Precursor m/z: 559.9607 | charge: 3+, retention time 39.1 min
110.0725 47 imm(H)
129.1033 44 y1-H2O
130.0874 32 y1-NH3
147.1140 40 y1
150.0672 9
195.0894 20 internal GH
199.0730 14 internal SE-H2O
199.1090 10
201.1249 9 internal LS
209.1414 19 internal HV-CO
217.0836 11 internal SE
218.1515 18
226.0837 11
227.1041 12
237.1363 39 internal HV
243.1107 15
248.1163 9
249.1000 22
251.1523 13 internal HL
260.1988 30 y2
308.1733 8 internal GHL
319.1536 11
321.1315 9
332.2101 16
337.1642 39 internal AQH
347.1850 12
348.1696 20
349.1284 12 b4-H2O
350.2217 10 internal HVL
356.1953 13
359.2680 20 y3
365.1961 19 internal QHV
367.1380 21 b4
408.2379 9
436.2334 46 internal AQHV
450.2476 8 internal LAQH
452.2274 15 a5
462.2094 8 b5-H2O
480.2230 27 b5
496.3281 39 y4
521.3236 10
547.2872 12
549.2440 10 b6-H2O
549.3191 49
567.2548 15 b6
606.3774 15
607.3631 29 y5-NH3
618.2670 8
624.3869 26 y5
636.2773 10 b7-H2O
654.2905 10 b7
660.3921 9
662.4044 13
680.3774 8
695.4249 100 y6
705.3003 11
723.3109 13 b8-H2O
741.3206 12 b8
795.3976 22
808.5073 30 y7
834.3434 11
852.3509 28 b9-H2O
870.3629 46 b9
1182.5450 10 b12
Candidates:
- GN[Deamidated]GHLSSSELAQHVLK, 0.99
Intensity explained: 72% | From protein: Follistatin-related protein 4 (FSTL4, Q6MZW2) | Precursor neutral mass: 1676.860 Da

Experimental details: Sample origin: Homo sapiens. Fragmentation by HCD.